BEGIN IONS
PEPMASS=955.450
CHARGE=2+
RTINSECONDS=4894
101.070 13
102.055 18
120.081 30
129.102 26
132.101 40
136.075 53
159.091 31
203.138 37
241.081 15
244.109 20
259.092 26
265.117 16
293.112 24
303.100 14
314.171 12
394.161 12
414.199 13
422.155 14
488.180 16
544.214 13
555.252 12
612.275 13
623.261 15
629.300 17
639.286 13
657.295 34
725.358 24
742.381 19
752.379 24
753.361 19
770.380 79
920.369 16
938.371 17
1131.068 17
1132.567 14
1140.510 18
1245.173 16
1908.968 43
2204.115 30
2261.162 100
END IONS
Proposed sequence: GWGDQLIWTQTYEEAL
Reliability: 90%
Protein match: Anterior gradient protein 2 homolog (Agr2, O88312); Precursor neutral mass: 1908.885 Da
Ions assigned: 101.07 is immonium Q | 102.06 is immonium E | 132.10 is y1 | 136.08 is immonium Y | 159.09 is immonium W | 203.14 is y2 | 241.08 is EE-H2O internal | 244.11 is b2 | 259.09 is EE internal | 265.12 is TY internal | 293.11 is YE internal | 314.17 is y3-H2O | 394.16 is TYE internal | 414.20 is GDQL internal | 422.16 is YEE internal | 544.21 is b5 | 629.30 is a6 | 639.29 is b6-H2O | 657.30 is b6 | 742.38 is a7 | 752.38 is b7-H2O | 753.36 is b7-NH3 | 770.38 is b7 | 1140.51 is y9

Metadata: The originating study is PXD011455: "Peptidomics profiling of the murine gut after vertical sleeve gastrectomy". The origin of the sample is Mus musculus. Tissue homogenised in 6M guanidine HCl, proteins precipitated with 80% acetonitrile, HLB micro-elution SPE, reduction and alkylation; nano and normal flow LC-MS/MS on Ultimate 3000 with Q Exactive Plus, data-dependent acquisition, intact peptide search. Experimental condition: extract: 80% acetonitrile supernatant, HLB solid phase extraction, reduced and alkylated peptides. These peptides were analyzed without prior protease digestion.